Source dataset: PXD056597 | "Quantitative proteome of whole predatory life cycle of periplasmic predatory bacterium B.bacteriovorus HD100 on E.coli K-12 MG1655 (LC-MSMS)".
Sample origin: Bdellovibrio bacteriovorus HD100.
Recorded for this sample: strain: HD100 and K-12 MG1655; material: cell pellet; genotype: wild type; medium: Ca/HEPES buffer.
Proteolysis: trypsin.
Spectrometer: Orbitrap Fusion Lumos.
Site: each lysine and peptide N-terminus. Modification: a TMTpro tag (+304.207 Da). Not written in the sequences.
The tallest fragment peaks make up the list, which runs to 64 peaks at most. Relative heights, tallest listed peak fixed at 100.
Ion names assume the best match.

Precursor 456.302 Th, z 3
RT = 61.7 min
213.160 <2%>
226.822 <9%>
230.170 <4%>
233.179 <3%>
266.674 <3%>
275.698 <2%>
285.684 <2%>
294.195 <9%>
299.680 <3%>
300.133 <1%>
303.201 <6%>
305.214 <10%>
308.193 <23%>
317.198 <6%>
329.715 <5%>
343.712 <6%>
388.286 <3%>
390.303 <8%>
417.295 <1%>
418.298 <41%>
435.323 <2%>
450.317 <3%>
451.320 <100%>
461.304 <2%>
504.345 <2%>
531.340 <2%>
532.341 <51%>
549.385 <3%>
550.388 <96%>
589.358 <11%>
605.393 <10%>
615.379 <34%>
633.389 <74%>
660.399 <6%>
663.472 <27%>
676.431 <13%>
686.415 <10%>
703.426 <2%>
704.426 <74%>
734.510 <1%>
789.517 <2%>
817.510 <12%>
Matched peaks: 451.32 -> y(1) +K; 550.39 -> y(2) +V; 275.70 -> y(2)(2+); 663.47 -> y(3) +I; 734.51 -> y(4) +A; 418.30 -> b(1) +I; 532.34 -> b(2) +N; 633.39 -> b(3) +T; 704.43 -> b(4) +A; 817.51 -> b(5) +I; 615.38 -> b(3)-18; 686.42 -> b(4)-18; 390.30 -> a(1); 504.35 -> a(2); 605.39 -> a(3); 676.43 -> a(4); 789.52 -> a(5); 213.16 -> internal-IV; 305.21 -> intact tag
Interpretation: INTAIVK [high, 99%]
Formula: C50[13C]14H113N11[15N]4O16 | Monoisotopic mass: 1365.8841 Da | Backbone bonds with an ion: 6 of 6 | Source protein: Large ribosomal subunit protein uL29 (rpmC, Q6MJ22) | Location: 53-59 | Species: Bdellovibrio bacteriovorus | Observed mass: 1365.884 Da | Order taken from the database: none